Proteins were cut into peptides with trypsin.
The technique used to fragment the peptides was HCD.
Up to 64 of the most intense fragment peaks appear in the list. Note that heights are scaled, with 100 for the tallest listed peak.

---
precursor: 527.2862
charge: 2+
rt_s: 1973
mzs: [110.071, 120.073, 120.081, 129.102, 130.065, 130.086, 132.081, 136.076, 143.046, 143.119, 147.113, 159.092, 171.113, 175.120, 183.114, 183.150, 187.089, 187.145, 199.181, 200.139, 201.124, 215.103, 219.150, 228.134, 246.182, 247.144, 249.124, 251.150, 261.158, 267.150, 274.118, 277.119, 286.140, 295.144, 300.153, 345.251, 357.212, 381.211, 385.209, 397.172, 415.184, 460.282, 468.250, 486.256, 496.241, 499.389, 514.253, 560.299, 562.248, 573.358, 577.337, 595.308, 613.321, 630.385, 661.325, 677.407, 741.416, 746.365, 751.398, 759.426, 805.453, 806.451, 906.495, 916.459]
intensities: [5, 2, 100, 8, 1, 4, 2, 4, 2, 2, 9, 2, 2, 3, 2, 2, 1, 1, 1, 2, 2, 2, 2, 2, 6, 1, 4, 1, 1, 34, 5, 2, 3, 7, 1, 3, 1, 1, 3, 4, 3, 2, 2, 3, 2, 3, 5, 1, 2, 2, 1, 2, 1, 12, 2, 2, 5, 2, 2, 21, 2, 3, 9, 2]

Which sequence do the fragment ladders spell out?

Since the precursor at m/z 527.2862 has charge 2+, its neutral mass is 1052.558 Da.

y series, reading in from the C-terminus, initial value water plus a proton (19.018):
y1 147.113: +128.095 = K
y2 246.182: +99.069 = V
y3 345.251: +99.069 = V
y4 460.282: +115.031 = D
y5 573.358: +113.076 = L/I
y6 630.385: +57.027 = G
y7 759.426: +129.041 = E
y8 906.495: +147.069 = F
From the final y ion to the whole peptide (MH+): 147.07 = F

Calculated mass 1052.554 Da; matched peptide FFEGLDVVK. Note that the steps do not separate L from I.

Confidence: 0.99
Fragment assignments:
F immonium 120.081
y1-H2O 129.102
y1-NH3 130.086
internal GL-CO 143.119
y1 147.113
internal GL 171.113
internal DV 215.103
y2 246.182
internal FE-CO 249.124
a2 267.150
internal FE 277.119
internal GLD 286.140
b2 295.144
y3 345.251
internal GLDV 385.209
internal EGLD 415.184
y4 460.282
y5 573.358
y6 630.385
y7-H2O 741.416
y7 759.426
y8 906.495